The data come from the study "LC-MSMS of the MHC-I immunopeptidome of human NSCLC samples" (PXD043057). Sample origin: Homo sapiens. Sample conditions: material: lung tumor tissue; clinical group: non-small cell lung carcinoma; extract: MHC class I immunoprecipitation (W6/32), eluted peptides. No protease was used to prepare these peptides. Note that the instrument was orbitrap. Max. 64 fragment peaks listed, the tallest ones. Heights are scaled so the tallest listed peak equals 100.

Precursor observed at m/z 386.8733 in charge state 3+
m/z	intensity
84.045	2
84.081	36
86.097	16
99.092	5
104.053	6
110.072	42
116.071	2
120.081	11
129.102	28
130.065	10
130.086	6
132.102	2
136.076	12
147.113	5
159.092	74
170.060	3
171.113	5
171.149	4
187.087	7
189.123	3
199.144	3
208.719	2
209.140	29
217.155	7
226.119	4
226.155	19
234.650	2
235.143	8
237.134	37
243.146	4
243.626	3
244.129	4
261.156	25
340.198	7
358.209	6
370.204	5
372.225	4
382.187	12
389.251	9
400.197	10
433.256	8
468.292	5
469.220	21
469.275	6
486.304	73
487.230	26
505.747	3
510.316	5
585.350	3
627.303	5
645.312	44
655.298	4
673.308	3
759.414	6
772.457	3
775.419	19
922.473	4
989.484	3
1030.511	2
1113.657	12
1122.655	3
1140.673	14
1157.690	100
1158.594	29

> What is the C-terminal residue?
K (lysine).

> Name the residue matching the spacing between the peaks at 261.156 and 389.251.
The observed gap, 128.095, agrees with the residue mass of lysine (K), 128.095.

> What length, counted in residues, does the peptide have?
Length: 9 residues.

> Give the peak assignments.
147.113	y1 +K
261.156	y2 +N
389.251	y3 +K
486.304	y4 +P
759.414	y6 +SW
922.473	y7 +Y
237.134	b2 +HV
400.197	b3 +Y
487.230	b4 +S
673.308	b5 +W
129.102	y1-H2O
130.086	y1-NH3
243.146	y2-H2O
244.129	y2-NH3
372.225	y3-NH3
468.292	y4-H2O
469.275	y4-NH3
235.143	y4-NH3²⁺
382.187	b3-H2O
469.220	b4-H2O
655.298	b5-H2O
209.140	a2
645.312	a5
226.155	int. PK
340.198	int. PKN
84.081	imm(K-NH3)
110.072	imm(H)
136.076	imm(Y)
159.092	imm(W)

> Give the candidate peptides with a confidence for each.
HVYSWPKNK - near certain, 99%

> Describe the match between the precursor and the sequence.
The expected m/z is 386.8733, making the error -0.1 ppm.

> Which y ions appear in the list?
y1, y2, y3, y4, y6 and y7.